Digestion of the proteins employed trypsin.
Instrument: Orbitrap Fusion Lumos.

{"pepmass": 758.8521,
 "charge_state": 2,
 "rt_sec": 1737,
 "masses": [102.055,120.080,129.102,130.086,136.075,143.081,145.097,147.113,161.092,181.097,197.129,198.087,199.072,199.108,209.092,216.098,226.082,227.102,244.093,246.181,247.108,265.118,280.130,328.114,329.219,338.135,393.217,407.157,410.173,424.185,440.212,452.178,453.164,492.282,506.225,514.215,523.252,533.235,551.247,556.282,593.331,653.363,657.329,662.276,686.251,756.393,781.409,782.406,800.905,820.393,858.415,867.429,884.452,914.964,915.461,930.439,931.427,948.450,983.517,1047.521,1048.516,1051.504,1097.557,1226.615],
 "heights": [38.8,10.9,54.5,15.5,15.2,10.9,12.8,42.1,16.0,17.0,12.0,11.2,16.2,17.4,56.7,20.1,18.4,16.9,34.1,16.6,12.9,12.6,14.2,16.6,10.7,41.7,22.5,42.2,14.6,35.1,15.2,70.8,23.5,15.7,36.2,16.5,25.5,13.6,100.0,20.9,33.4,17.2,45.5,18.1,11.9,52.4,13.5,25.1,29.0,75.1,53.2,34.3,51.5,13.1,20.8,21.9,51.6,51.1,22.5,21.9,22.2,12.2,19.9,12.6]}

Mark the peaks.
mz,ion
102.06,a1
129.10,y1-H2O
130.09,y1-NH3
136.08,immonium Y
147.11,y1
199.11,a2
209.09,b2-H2O
216.10,internal-EN-CO
226.08,internal-EN-H2O
227.10,b2
244.09,internal-EN
246.18,y2
247.11,internal-YT-H2O
265.12,internal-YT
329.22,y3-CH4SO
338.14,b3-H2O
393.22,y3
410.17,internal-YM[Oxidation]V
440.21,internal-PENV
452.18,b4-H2O
453.16,b4-NH3
492.28,y4-CH4SO
551.25,b5-H2O
556.28,y4
593.33,y5-CH4SO
657.33,y5
756.39,y6-CH4SO
820.39,y6
884.45,y7-CH4SO
930.44,y7-H2O
931.43,y7-NH3
948.45,y7
983.52,y8-CH4SO
1047.52,y8
1048.52,y8 isotope
1097.56,y9-CH4SO
1226.62,y10-CH4SO

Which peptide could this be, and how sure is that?
EPENVQYTYM[Oxidation]VK
How sure: secure, 99%

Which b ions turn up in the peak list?
b2.

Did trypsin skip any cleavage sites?
No site was missed.

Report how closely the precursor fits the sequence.
Expected m/z 758.8530; deviation -1.3 ppm.

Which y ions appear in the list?
y1, y2, y3, y4, y5, y6, y7 and y8.